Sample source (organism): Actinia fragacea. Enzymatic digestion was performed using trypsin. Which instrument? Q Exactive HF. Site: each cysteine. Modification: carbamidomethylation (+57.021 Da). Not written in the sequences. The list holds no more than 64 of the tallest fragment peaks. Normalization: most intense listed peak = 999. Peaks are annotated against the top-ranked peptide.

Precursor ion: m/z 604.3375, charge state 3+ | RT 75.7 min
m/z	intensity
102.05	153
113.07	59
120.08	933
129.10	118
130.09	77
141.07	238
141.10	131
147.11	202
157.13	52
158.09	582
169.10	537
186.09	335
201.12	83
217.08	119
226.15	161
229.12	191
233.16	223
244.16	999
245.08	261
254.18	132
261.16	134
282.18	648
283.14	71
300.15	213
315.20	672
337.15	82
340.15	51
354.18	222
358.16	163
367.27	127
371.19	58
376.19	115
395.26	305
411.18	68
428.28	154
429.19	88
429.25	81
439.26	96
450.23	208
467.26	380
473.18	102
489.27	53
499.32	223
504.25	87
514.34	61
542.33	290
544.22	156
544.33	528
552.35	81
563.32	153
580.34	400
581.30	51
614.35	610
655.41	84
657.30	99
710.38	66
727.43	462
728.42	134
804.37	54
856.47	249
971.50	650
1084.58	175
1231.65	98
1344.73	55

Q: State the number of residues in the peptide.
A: 17 amino acid residues.

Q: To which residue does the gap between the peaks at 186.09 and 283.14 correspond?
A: A residue mass of 97.05, that of proline (P), matches the observed gap of 97.05.

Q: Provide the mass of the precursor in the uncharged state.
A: 1809.991 Da, obtained as 3 × (m/z − 1.00728).

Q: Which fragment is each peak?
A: y1 +K at 147.11 | y2 +P at 244.16 | y3 +A at 315.20 | y4 +I at 428.28 | y5 +A at 499.32 | y6 +D at 614.35 | y7 +I at 727.43 | y8 +E at 856.47 | y9 +D at 971.50 | y11 +FI at 1231.65 | y12 +I at 1344.73 | b2 +NA at 186.09 | b3 +P at 283.14 | b4 +A at 354.18 | b5 +I at 467.26 | b6 +I at 580.34 | y1-H2O at 129.10 | y1-NH3 at 130.09 | y2-H2O at 226.15 | b4-NH3 at 337.15 | b5-NH3 at 450.23 | b6-NH3 at 563.32 | b7-NH3 at 710.38 | a2 at 158.09 | a5 at 439.26 | a6 at 552.35 | int AP-CO at 141.10 | int AP at 169.10 | int ID-CO at 201.12 | int DE-CO at 217.08 | int ID at 229.12 | int IF-CO at 233.16 | int DE at 245.08 | int IF at 261.16 | int PAI at 282.18 | int IDA at 300.15 | int IDE-H2O at 340.15 | int IDE at 358.16 | int DAIA at 371.19 | int FID at 376.19 | int PAII at 395.26 | int EIDA at 429.19 | int DEID at 473.18 | int IFID at 489.27 | int PAIIF at 542.33 | int PAIIFI at 655.41 | immonium E at 102.05 | immonium F at 120.08

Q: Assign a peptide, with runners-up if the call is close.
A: NAPAIIFIDEIDAIAPK 99%